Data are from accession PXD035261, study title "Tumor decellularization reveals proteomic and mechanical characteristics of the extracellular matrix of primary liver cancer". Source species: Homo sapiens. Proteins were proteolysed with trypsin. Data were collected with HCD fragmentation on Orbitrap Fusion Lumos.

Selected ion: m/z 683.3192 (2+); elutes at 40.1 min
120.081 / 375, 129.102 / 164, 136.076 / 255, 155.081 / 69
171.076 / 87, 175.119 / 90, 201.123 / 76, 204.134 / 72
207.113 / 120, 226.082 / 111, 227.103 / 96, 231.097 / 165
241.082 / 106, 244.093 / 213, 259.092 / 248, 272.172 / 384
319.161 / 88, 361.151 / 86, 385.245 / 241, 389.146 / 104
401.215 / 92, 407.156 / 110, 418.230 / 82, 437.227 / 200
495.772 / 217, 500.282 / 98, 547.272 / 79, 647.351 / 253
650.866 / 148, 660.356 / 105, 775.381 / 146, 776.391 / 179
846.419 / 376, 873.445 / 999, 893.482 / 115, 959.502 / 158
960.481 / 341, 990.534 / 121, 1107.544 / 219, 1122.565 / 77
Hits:
- EEFSPEFVEPR, secure
Monoisotopic mass: 1364.6248 Da
Error: -0.7 ppm
Cleavages seen: 9 of 10
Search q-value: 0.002
Organism: Homo sapiens
Neutral mass: 1364.624 Da
Stretches of unproven order: none
Assignments:
mz,ion
175.12,y1
272.17,y2
401.22,y3
500.28,y4
647.35,y5
776.39,y6
873.45,y7
437.23,y7 2+
960.48,y8
1107.54,y9
259.09,b2
241.08,b2-H2O
231.10,a2
227.10,internal-PE
120.08,Imm-F